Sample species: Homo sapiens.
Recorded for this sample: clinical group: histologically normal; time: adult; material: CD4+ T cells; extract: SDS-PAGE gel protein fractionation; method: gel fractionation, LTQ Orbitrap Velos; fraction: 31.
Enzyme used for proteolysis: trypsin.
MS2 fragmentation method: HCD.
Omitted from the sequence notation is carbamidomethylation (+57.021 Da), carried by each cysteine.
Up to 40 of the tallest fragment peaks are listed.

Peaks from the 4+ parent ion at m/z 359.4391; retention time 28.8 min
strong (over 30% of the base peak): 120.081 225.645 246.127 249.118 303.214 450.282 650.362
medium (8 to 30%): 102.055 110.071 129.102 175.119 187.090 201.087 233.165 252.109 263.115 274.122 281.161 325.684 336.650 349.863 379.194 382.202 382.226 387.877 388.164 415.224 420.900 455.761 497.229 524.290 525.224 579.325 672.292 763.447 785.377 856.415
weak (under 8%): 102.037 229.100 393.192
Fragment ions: 175.119: y1 +R, 303.214: y2 +K, 450.282: y3 +F, 225.645: y3++, 579.325: y4 +E, 650.362: y5 +A, 325.684: y5++, 763.447: y6 +I, 382.226: y6++, 455.761: y7++ +F, 524.290: y8++ +H, 349.863: y8+++, 387.877: y9+++ +N, 420.900: y10+++ +V, 274.122: b2 +(carb)-MV, 388.164: b3 +N, 525.224: b4 +H, 263.115: b4++, 672.292: b5 +F, 336.650: b5++, 785.377: b6 +I, 393.192: b6++, 856.415: b7 +A, 281.161: y4-H2O++, 246.127: a2, 497.229: a4, 201.087: internal AE, 252.109: internal NH, 102.055: E immonium, 110.071: H immonium, 120.081: F immonium
Assignment: (carb)-MVNHFIAEFKR (prob. 0.99)
Chemical formula: C65H99N19O16S; Precursor error: +2.4 ppm; Neutral mass: 1433.727 Da